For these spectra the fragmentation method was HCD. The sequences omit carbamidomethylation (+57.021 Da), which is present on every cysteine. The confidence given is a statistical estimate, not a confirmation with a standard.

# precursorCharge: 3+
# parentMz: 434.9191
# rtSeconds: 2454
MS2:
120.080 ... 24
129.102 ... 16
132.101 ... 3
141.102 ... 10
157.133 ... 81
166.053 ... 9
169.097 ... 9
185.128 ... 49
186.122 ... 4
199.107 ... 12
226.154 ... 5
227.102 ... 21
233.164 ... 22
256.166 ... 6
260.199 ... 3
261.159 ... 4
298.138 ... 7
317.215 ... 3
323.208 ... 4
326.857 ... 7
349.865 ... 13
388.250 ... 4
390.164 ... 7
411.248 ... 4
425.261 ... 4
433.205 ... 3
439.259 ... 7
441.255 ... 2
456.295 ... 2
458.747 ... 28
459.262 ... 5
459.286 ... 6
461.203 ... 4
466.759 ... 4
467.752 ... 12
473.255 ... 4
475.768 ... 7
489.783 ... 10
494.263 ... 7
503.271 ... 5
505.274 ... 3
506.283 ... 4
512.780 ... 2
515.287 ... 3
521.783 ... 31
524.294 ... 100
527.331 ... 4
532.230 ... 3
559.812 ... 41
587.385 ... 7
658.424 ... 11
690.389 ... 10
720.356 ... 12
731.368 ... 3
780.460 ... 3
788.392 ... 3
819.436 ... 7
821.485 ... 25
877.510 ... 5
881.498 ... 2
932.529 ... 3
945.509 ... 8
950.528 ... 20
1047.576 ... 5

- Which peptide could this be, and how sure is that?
  ALAPEYAKAAGKL
Confidence: very high
Alternatives: nothing close

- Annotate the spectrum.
  132.101 y1, 141.102 internal-AP-CO, 157.133 a2, 169.097 internal-AP, 185.128 b2, 186.122 internal-GK, 199.107 internal-PE-CO, 227.102 internal-PE, 256.166 b3, 260.199 y2, 298.138 internal-APE, 317.215 y3, 349.865 y10³⁺, 388.250 y4, 390.164 internal-PEY, 411.248 y8²⁺, 459.286 y5, 461.203 internal-APEY, 466.759 y9-H2O²⁺, 475.768 y9²⁺, 515.287 y10-H2O²⁺, 524.294 y10²⁺, 559.812 y11²⁺, 587.385 y6, 658.424 y7, 821.485 y8, 950.528 y9, 1047.576 y10